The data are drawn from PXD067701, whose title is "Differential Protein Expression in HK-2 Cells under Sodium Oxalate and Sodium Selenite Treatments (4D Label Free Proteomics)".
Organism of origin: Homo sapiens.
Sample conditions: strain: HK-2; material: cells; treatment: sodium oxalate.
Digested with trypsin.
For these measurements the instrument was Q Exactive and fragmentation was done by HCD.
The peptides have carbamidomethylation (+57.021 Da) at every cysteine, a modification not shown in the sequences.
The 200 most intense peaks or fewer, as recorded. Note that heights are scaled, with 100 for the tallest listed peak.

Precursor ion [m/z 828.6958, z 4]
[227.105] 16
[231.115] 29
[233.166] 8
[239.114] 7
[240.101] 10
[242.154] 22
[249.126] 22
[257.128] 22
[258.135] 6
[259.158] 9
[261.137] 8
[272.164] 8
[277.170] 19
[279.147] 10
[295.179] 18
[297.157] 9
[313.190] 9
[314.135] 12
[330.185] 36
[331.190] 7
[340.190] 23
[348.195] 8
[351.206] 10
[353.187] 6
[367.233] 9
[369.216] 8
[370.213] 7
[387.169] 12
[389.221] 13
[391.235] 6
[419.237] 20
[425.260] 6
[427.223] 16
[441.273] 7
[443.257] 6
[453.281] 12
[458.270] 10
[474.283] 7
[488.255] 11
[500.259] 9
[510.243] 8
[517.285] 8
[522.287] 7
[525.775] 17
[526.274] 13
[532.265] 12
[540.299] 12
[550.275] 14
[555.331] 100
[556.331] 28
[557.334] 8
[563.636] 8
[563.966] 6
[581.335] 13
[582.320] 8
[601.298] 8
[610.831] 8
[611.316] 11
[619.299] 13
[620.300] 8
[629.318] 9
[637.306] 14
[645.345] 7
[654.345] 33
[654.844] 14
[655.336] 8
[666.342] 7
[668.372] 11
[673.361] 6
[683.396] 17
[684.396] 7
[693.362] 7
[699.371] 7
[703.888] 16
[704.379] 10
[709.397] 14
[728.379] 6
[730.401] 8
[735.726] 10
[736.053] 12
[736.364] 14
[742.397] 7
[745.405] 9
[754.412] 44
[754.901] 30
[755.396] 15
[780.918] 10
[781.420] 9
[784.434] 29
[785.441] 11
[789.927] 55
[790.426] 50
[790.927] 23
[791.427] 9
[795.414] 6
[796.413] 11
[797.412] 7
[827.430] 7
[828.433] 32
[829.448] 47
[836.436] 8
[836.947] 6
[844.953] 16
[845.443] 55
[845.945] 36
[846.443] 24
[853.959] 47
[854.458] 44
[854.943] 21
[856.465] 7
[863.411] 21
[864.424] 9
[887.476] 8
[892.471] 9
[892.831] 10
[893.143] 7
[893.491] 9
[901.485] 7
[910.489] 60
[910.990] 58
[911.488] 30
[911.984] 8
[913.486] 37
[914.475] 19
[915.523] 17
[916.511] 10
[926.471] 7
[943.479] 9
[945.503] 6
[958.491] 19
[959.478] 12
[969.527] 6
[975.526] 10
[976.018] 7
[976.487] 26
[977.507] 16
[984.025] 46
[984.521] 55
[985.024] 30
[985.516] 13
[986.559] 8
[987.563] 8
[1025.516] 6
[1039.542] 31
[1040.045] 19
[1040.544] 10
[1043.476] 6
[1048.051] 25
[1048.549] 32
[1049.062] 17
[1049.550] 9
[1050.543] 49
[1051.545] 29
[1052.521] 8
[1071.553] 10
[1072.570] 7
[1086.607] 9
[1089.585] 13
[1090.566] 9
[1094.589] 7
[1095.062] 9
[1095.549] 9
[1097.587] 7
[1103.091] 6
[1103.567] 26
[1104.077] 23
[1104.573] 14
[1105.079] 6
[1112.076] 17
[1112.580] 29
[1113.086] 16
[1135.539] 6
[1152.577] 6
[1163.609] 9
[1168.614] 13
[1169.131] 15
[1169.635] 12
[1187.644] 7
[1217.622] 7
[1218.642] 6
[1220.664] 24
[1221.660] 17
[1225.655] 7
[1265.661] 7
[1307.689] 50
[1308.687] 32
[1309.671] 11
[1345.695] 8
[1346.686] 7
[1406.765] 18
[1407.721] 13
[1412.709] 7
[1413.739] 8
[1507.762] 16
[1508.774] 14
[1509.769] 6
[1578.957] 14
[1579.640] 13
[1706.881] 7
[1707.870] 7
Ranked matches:
1) FTVAMSPELIQQFLQATVSGLHETQPPSVR (99%)
PTMs: none
Formula: C148H235N39O45S
Calculated monoisotopic mass: 3310.7020 Da
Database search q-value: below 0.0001
Organism: Homo sapiens
Order not fixed by the main ion series: F1-T2, P7-E8, P27-R30
Marked peaks: 555.331 = y5; 910.489 = y17++; 910.990 = y17++ isotope; 845.443 = y16-NH3++; 789.927 = y15++; 984.521 = y18++ isotope; 790.426 = y15++ isotope; 1307.689 = y12; 1050.543 = y9; 853.959 = y16++; 984.025 = y18++; 754.412 = y14++; 854.458 = y16++ isotope; 913.486 = y8; 330.185 = b3-H2O; 845.945 = y16-NH3++ isotope; 654.345 = y12++; 1048.549 = y19++ isotope; 1308.687 = y12 isotope; 1039.542 = y19-NH3++; 985.024 = y18++ 2nd isotope; 911.488 = y17++ 2nd isotope; 784.434 = y7; 231.115 = b2-H2O; 1112.580 = y20++ isotope; 1051.545 = y9 isotope; 556.331 = y5 isotope; 976.487 = b9; 1103.567 = y20-NH3++; 1048.051 = y19++; 1220.664 = y11; 846.443 = y16-NH3++ 2nd isotope; 340.190 = int(PEL); 1104.077 = y20-NH3++ isotope; 790.927 = y15++ 2nd isotope; 257.128 = int(QQ); 242.154 = int(IQ); 249.126 = b2; 863.411 = b8; 419.237 = b4; 958.491 = b9-H2O; 1040.045 = y19-NH3++ isotope; 1406.765 = y13; 1221.660 = y11 isotope; 683.396 = y6; 1112.076 = y20++; 525.775 = y9++; 227.105 = int(PE); 1113.086 = y20++ 2nd isotope; 427.223 = int(SPEL); 1507.762 = y14; 844.953 = y16-H2O++; 703.888 = y13++; 654.844 = y12++ isotope; 1104.573 = y20-NH3++ 2nd isotope; 550.275 = b5; 1508.774 = y14 isotope; 709.397 = int(PELIQQ); 637.306 = b6; 389.221 = int(QFL); 581.335 = int(PELIQ); 619.299 = b6-H2O; 526.274 = y9++ isotope; 1168.614 = y21++; 1089.585 = b10; 314.135 = int(SPE); 532.265 = b5-H2O; 785.441 = y7 isotope; 1040.544 = y19-NH3++ 2nd isotope; 975.526 = y18-NH3++; 1071.553 = b10-H2O; 780.918 = y15-H2O++; 458.270 = y4; 313.190 = int(LQA); 1163.609 = y10; 781.420 = y15-H2O++ isotope; 745.405 = y14-H2O++; 892.471 = y24+++; 791.427 = y15++ 3rd isotope; 582.320 = y10++; 1345.695 = b12; 517.285 = int(IQQF); 610.831 = y11++; 620.300 = b6-H2O isotope; 911.984 = y17++ 3rd isotope; 557.334 = y5 2nd isotope; 348.195 = b3; 272.164 = int(TVA); 370.213 = int(IQQ); 645.345 = y12-H2O++; 1707.870 = y16 isotope; 331.190 = b3-H2O isotope; 1706.881 = y16; 1217.622 = b11; 901.485 = y17-H2O++; 684.396 = y6 isotope; 1509.769 = y14 2nd isotope; 1105.079 = y20-NH3++ 3rd isotope; 1103.091 = y20-H2O++; 391.235 = a4